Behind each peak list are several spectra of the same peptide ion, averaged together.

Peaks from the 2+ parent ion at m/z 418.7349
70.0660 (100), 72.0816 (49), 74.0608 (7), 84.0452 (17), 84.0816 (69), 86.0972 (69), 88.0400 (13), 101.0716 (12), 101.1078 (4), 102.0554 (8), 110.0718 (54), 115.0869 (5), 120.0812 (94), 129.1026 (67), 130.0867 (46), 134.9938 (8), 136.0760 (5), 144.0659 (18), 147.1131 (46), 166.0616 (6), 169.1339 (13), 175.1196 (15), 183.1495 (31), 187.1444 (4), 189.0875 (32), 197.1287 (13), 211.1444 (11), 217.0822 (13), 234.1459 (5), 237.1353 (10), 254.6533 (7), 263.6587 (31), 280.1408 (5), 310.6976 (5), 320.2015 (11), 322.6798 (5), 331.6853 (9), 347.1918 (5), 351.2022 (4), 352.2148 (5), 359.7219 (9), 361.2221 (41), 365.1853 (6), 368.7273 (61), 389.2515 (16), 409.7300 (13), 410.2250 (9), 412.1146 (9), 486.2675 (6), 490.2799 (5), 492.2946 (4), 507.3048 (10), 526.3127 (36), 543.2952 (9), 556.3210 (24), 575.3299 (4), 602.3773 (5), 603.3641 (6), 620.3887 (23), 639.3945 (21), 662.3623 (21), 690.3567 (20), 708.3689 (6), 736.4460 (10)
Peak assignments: y1+ +K 147.1131, y3+ +GF 351.2022, y4+ +R 507.3048, y5+ +I 620.3887, y5++ 310.6976, y6++ +T 361.2221, b2+ +DT 217.0822, b4+ +IR 486.2675, b6+ +GF 690.3567, y1-H2O+ 129.1026, y1-NH3+ 130.0867, y4-NH3+ 490.2799, y5-NH3+ 603.3641, y6-H2O++ 352.2148, a1+ 88.0400, a2+ 189.0875, a6+ 662.3623, p-H2O++ 409.7300, p-NH3++ 410.2250, imm T 74.0608, imm K-NH3 84.0816, imm L/I 86.0972, imm K 101.1078, imm F 120.0812
Suggested sequence: DTIRGFK (99%)
Modified residues: none | Chemical formula: C37H61N11O11 | Intensity explained: 48% | Bond coverage: 5 of 6 | Protein: ATP synthase subunit beta (atpD, P0ABB4) | Order not fixed by the main ion series: G5-F6

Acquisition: The analysed material came from Escherichia coli. Method used for fragmentation: HCD.